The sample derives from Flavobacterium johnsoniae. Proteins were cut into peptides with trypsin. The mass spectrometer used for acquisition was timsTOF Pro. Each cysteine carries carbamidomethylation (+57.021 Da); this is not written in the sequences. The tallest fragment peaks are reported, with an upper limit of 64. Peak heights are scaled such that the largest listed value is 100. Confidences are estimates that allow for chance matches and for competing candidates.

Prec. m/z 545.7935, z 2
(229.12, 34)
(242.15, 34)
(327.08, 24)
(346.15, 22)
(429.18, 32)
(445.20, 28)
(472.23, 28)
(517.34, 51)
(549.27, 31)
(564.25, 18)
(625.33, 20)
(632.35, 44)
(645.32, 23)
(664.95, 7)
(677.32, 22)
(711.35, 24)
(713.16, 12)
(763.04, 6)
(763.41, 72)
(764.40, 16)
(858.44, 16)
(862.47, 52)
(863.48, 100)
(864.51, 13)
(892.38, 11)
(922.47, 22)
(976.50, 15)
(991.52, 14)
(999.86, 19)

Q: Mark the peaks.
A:
* 517.34 = y5
* 632.35 = y6
* 763.41 = y7
* 862.47 = y8
* 991.52 = y9
* 229.12 = b2

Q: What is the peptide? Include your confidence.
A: VEVMDVVTAK 0.99